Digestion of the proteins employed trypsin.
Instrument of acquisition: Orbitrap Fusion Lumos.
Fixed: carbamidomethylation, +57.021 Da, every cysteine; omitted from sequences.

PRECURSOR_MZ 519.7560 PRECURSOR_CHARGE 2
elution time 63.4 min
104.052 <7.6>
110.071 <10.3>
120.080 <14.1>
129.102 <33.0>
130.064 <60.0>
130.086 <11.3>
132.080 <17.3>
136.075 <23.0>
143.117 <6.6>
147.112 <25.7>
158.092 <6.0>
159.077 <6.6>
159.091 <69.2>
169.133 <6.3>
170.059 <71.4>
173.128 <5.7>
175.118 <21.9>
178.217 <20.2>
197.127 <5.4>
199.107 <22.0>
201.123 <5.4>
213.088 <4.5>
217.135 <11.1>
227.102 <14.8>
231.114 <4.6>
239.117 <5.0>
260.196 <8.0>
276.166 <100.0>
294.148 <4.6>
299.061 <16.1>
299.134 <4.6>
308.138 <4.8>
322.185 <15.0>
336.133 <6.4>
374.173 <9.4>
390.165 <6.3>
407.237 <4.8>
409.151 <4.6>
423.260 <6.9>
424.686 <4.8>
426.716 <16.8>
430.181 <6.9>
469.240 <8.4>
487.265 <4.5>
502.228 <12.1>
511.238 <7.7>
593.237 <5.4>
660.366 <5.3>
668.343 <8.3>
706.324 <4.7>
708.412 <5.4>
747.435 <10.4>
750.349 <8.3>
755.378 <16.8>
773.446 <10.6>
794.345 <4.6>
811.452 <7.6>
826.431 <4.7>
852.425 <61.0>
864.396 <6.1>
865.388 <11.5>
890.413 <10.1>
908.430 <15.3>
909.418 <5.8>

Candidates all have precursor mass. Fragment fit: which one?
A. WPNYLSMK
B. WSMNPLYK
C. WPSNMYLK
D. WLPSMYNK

C: WPSNMYLK. The number of matched b and y ions is 4 for A, 4 for B, 7 for C and 3 for D.

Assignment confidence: 99%
What each peak is:
159.091  imm(W)
852.425  y7
129.102  y1-H2O
147.112  y1
136.075  imm(Y)
755.378  y6
426.716  y7++
130.086  y1-NH3
668.343  y5
260.196  y2
511.238  precursor-NH3++
104.052  imm(M)
423.260  y3
593.237  internal PSNMY
706.324  internal PSNMYL
299.134  internal PSN
409.151  internal NMY